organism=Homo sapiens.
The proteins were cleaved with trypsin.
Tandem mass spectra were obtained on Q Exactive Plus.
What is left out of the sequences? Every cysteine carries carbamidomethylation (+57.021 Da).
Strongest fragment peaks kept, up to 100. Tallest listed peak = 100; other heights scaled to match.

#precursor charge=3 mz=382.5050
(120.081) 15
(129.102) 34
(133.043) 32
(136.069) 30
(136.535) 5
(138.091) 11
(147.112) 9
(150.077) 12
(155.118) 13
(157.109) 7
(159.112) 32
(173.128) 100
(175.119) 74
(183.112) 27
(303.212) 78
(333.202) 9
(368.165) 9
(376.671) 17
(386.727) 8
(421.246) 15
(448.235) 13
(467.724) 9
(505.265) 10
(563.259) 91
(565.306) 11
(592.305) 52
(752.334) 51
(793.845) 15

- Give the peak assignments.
  175.119	y1 +R
303.212	y2 +K
592.305	y5 +SSD
752.334	y6 +C
376.671	y6++
157.109	y1-H2O
467.724	y8-H3PO4++
183.112	b2-H3PO4
133.043	Imm-C(cam)

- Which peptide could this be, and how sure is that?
  IS(+79.97)ICSSDKR
How sure: very high

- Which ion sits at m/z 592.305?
  Assignment for m/z 592.305: y5, i.e. the last 5 residues (SSDKR), charge 1+.

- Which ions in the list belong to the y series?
  y1, y2, y5 and y6.